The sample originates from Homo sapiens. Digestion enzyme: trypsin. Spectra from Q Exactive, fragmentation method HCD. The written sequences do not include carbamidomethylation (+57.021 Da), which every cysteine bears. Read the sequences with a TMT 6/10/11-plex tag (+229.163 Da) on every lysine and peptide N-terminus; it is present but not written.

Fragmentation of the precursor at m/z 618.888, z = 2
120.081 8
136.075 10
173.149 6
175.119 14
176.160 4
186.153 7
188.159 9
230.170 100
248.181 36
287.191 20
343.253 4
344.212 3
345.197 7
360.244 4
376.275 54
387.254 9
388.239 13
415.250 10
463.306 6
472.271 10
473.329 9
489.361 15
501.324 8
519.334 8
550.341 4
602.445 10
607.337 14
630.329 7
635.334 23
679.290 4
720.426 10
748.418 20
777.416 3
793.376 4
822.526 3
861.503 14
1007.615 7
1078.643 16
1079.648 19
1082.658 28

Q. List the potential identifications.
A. GQGYLIK
Posterior probability: 99%

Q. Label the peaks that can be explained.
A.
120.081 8 none
136.075 10 immonium Y
173.149 6 none
175.119 14 none
176.160 4 none
186.153 7 none
188.159 9 none
230.170 100 intact tag
248.181 36 none
287.191 20 b(1)+
343.253 4 none
344.212 3 none
345.197 7 none
360.244 4 none
376.275 54 y(1)+
387.254 9 a(2)+
388.239 13 none
415.250 10 b(2)+
463.306 6 none
472.271 10 b(3)+
473.329 9 none
489.361 15 y(2)+
501.324 8 none
519.334 8 none
550.341 4 none
602.445 10 y(3)+
607.337 14 a(4)+
630.329 7 none
635.334 23 b(4)+
679.290 4 none
720.426 10 a(5)+
748.418 20 b(5)+
777.416 3 none
793.376 4 none
822.526 3 y(5)+
861.503 14 b(6)+
1007.615 7 none
1078.643 16 none
1079.648 19 none
1082.658 28 none